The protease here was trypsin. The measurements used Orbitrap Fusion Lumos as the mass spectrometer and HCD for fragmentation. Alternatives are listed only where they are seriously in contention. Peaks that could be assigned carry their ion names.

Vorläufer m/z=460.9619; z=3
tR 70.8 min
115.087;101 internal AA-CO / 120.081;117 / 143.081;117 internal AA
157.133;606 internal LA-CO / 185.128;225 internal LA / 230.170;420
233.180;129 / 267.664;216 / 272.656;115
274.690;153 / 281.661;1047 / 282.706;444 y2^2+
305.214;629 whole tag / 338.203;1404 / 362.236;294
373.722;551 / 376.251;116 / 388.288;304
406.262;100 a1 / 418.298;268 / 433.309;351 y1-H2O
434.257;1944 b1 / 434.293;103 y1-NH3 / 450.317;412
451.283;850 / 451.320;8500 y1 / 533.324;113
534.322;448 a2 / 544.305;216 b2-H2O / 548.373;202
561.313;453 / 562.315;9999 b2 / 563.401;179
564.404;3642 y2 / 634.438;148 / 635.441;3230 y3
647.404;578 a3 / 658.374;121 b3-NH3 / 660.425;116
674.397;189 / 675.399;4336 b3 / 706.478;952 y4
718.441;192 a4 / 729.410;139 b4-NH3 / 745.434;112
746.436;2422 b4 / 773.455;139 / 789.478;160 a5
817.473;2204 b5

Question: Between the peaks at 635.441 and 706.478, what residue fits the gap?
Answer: Gap: 71.037 | Match: alanine (A) | Residue mass: 71.037

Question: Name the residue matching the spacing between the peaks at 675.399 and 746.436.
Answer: The distance between the peaks is 71.037, which fits the residue mass of alanine (A), 71.037.

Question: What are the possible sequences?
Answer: {"(tmtpro)-EQLAALK(tmtpro)": "very strong"}

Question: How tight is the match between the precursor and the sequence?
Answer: Error in ppm: +0.4 (calculated m/z 460.9617).

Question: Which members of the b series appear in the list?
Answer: b1, b2, b3, b4 and b5.

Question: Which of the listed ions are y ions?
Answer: y1, y2, y3 and y4.

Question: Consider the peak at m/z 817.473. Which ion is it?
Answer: That peak, m/z 817.473, is b5: the first 5 residues (EQLAA), charge 1+.